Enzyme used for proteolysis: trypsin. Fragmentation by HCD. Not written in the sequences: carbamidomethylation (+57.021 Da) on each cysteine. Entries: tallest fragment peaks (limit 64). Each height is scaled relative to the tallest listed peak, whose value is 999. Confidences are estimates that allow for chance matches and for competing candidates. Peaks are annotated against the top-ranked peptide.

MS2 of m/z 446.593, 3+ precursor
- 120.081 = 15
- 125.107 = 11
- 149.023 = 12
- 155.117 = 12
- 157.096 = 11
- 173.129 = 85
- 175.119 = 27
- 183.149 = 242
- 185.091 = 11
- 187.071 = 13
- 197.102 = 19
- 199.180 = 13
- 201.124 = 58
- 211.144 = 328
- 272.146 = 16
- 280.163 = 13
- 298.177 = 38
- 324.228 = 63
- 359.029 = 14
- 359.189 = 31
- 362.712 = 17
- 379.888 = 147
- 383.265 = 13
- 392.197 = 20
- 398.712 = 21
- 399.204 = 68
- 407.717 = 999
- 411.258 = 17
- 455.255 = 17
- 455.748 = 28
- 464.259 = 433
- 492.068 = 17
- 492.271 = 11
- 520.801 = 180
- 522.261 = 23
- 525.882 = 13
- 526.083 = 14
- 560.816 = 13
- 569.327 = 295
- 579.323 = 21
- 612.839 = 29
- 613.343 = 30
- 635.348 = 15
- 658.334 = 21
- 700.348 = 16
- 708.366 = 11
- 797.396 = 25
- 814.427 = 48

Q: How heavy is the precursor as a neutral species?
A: Result 1336.757 Da; calc: (m/z − 1.00728) × 3.

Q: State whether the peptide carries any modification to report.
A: Yes (methylation on R11).

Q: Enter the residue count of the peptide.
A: Peptide length = 14 residues.

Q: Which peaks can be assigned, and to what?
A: 407.72 = y9++; 464.26 = y10++; 211.14 = PL internal; 569.33 = y12++; 183.15 = PL-CO internal; 520.80 = y11++; 379.89 = y12+++; 173.13 = a2; 399.20 = y9-NH3++; 324.23 = PLL internal; 201.12 = b2; 814.43 = y9; 298.18 = b3; 359.19 = y8++; 613.34 = y13++ M+1; 612.84 = y13++; 455.75 = y10-NH3++; 175.12 = y1; 797.40 = y9-NH3; 398.71 = y9-H2O++; 455.26 = y10-H2O++; 411.26 = b4; 700.35 = y8-NH3; 560.82 = y12-NH3++; 280.16 = b3-H2O; 383.27 = a4; 157.10 = SP-CO internal; 185.09 = SP internal

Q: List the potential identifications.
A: LSPLLPGGGGR(me)GSR, 0.98